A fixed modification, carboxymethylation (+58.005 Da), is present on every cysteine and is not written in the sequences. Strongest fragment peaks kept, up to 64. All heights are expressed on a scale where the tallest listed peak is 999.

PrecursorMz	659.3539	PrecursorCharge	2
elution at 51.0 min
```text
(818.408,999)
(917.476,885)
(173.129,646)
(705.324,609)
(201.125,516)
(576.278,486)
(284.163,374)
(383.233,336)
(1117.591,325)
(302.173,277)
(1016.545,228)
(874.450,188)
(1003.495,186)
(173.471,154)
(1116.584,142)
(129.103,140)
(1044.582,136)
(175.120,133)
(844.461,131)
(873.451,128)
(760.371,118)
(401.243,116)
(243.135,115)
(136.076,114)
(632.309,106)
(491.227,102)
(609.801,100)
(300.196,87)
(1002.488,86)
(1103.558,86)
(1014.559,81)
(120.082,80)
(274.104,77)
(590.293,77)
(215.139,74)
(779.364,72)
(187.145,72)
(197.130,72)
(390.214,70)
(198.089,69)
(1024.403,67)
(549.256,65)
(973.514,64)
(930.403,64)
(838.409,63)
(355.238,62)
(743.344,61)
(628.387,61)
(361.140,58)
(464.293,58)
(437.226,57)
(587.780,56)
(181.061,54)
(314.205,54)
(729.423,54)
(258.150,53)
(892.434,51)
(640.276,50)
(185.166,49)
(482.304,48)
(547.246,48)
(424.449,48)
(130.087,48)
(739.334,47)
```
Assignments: {"173.129": "a2", "175.120": "y1", "187.145": "internal-IT-28", "197.130": "internal-IT-18", "201.125": "b2", "215.139": "internal-IT", "243.135": "internal-LE", "284.163": "b3-18", "300.196": "internal-TVV", "302.173": "b3", "383.233": "b4-18", "390.214": "y3", "401.243": "b4", "482.304": "b5-18", "576.278": "y5", "705.324": "y6", "818.408": "y7", "917.476": "y8", "1016.545": "y9", "1117.591": "y10"}
Likeliest peptide: SITVVLEGENTR
How sure: secure
Close rivals: none found
Modified residues: none
Elemental formula: C55H96N16O21
Calculated monoisotopic mass: 1316.6936 Da
Error: -0.3 ppm
Matched intensity: 64%
Bonds covered: 8 of 11
Residues the ladder does not order: S1-I2, G8-E9, N10-T11

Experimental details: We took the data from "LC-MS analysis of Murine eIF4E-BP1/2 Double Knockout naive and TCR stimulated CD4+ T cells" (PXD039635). Sample from Mus musculus. The sample: material: CD4+ T cells. Digestion: trypsin. Acquisition was done on Orbitrap Fusion.